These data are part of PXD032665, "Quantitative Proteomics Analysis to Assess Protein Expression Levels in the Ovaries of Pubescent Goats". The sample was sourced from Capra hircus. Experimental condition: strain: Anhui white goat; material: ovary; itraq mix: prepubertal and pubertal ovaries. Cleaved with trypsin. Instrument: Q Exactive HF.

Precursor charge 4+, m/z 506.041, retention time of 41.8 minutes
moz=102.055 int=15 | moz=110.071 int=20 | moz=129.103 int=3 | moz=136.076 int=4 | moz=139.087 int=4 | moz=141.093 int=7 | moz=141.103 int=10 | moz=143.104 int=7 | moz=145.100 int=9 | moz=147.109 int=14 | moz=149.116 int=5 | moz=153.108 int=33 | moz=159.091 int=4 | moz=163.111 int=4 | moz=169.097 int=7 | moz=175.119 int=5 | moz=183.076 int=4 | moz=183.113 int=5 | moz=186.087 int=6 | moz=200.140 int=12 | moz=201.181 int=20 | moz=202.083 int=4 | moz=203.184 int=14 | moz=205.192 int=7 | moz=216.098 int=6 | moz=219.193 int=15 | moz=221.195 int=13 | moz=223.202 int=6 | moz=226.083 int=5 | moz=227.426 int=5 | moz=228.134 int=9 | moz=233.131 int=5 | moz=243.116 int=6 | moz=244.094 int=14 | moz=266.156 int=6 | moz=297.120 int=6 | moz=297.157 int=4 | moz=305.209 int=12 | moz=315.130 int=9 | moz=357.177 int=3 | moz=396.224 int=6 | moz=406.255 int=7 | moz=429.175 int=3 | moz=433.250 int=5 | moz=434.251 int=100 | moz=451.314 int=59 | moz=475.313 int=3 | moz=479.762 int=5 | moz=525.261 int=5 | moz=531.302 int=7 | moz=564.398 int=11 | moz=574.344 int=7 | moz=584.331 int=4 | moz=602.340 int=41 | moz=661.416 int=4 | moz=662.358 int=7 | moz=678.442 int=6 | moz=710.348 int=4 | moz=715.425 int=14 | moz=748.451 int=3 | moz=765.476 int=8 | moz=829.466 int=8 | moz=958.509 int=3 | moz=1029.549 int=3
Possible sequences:
#1 (+304.21)-EPALNEANLSNLK(+304.21) [very strong, 99%]
Modified residues: an iTRAQ 8-plex tag on the N-terminus and an iTRAQ 8-plex tag on K13; Share of listed intensity explained: 58%; Cleavages seen: 11 of 12; Species: Capra hircus; Measured neutral mass: 2020.135 Da; Residues whose order the peaks leave open: N8-L9
Annotation: 102.055 imm(E), 141.103 internal PA-CO, 169.097 internal PA, 186.087 internal AN, 200.140 internal LN-CO, 228.134 internal LN, 297.120 internal NEA-H2O, 305.209 cleaved tag, 315.130 internal NEA, 357.177 internal LNE, 396.224 internal PALN, 406.255 a1, 434.251 b1, 451.314 y1, 525.261 internal PALNE, 531.302 b2, 564.398 y2, 574.344 a3, 584.331 b3-H2O, 602.340 b3, 661.416 y3-NH3, 678.442 y3, 715.425 b4, 748.451 y4-NH3, 765.476 y4, 829.466 b5, 958.509 b6, 1029.549 b7